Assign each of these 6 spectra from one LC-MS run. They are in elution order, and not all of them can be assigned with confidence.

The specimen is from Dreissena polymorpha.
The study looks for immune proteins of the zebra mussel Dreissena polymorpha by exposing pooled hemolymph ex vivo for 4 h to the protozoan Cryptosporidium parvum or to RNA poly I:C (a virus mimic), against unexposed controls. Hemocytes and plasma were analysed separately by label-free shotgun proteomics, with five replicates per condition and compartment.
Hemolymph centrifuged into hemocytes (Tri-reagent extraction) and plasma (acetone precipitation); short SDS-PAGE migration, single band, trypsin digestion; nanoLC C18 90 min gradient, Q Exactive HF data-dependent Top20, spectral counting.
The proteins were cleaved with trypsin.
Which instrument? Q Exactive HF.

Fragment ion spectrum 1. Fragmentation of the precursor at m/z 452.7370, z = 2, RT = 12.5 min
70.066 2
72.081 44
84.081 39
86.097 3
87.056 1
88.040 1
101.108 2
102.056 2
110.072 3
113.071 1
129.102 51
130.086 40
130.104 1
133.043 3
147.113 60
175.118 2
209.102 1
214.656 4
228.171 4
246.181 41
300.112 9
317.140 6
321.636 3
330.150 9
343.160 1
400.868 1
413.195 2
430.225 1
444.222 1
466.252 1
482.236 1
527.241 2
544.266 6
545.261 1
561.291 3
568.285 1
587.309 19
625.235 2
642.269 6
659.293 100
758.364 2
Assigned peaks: y1 (147.113), y2 (246.181), b2 (317.140), b3 (430.225), b4 (544.266), b5 (659.293), b5++ (330.150), b6 (758.364), y1-H2O (129.102), y1-NH3 (130.086), y2-H2O (228.171), b2-NH3 (300.112), b3-NH3 (413.195), b4-NH3 (527.241), b5-NH3 (642.269), b5-NH3++ (321.636), a1 (133.043), parent-NH3++ (444.222), int LND (343.160), Imm-V (72.081), Imm-K-NH3 (84.081), Imm-L/I (86.097), Imm-N (87.056), Imm-D (88.040), Imm-K (101.108), y1-H2O isotope (130.104)
Likeliest peptide: C[+57.0215]RLNDVK
Confidence: likely
Other possibilities: nothing close

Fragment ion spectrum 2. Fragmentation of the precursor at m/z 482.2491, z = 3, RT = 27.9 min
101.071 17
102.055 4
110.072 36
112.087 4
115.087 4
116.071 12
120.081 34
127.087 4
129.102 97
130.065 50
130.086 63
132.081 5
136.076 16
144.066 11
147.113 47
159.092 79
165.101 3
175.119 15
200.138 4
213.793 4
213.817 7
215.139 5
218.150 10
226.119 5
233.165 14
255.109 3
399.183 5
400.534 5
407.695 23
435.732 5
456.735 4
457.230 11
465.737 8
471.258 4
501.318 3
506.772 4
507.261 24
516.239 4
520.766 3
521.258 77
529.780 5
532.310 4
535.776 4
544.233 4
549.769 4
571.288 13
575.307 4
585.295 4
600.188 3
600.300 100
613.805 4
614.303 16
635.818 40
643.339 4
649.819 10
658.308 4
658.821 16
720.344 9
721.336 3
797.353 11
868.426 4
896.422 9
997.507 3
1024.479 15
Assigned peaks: y1 (147.113), y2 (218.150), b1 (144.066), b4 (544.233), b6++ (407.695), b7++ (457.230), b8++ (521.258), b9++ (614.303), b10++ (649.819), y1-H2O (129.102), y1-NH3 (130.086), y2-H2O (200.138), y8-H2O++ (506.772), y8-NH3++ (507.261), b6-NH3 (797.353), b6-NH3++ (399.183), b7-NH3 (896.422), b8-NH3 (1024.479), a1 (116.071), a4 (516.239), Imm-Q (101.071), Imm-E (102.055), Imm-R-NH3 (112.087), Imm-W (159.092)
Likeliest peptide: [+42.0106]-TDRENRVQWAK
Confidence: very likely
Other possibilities: nothing close
Bonds covered: 7 of 10

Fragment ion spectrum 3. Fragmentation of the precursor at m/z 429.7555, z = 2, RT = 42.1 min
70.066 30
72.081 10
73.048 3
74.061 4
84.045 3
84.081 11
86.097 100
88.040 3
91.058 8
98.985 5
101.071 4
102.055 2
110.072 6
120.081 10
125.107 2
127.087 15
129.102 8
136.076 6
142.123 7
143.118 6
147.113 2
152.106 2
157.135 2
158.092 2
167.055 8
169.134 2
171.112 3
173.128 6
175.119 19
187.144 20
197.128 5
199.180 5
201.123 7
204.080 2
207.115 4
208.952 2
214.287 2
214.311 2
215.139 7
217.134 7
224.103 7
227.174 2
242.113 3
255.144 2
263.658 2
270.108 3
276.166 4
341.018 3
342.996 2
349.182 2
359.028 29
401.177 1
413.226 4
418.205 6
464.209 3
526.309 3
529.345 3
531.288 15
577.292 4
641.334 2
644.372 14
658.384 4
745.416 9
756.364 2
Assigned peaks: y1 (175.119), y3 (418.205), y4 (531.288), y5 (644.372), y6 (745.416), b2 (215.139), y1-NH3 (158.092), y3-NH3 (401.177), b2-H2O (197.128), a2 (187.144), int IL-CO (199.180), int IL (227.174), Imm-T (74.061), Imm-E-H2O (84.045), Imm-L/I (86.097), Imm-E (102.055)
Likeliest peptide: LTILNER
Confidence: very likely
Other possibilities: nothing close
Bonds covered: 5 of 6

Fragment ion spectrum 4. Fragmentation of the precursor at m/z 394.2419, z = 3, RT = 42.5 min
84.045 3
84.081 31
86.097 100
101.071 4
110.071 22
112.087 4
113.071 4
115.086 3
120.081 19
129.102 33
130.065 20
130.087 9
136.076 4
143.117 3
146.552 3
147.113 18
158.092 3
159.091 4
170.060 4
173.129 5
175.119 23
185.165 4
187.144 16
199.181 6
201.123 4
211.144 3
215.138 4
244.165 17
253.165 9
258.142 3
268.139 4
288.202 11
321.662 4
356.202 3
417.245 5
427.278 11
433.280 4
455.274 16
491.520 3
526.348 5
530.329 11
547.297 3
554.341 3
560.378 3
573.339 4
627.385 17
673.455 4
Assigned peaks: y1 (175.119), y2 (288.202), y3 (417.245), y4 (530.329), y5 (627.385), b3 (356.202), b4 (455.274), b5 (554.341), y1-NH3 (158.092), b2-NH3 (268.139), a1 (101.071), a4 (427.278), a5 (526.348), int PL (211.144), Imm-E-H2O (84.045), Imm-L/I (86.097), Imm-R-NH3 (112.087)
Likeliest peptide: QRAVVPLEIR
Confidence: very likely
Other possibilities: nothing close
Bonds covered: 7 of 9

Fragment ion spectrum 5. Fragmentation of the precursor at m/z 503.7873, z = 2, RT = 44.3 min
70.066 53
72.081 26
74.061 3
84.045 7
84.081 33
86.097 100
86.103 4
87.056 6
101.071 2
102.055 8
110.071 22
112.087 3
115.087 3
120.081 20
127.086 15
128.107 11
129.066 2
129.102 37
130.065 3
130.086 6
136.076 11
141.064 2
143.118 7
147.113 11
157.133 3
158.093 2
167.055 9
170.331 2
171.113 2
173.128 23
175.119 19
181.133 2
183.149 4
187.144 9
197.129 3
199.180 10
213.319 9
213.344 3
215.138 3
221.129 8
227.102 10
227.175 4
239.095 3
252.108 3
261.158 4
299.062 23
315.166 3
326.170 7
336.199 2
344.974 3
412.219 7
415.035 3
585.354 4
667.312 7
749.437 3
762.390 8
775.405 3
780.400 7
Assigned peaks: no ion series assigned
Likeliest peptide: unknown

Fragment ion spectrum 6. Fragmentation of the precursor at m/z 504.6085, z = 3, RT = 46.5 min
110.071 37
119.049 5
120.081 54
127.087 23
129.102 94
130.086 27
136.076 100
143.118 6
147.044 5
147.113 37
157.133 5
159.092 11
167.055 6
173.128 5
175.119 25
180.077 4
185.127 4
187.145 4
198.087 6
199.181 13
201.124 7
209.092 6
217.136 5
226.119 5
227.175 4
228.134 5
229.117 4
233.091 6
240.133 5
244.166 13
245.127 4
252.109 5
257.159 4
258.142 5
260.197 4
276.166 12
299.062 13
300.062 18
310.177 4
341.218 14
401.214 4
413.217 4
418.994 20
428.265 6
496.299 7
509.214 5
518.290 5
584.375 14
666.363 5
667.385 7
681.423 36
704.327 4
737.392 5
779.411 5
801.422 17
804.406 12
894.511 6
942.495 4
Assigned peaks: no ion series assigned
Likeliest peptide: no confident match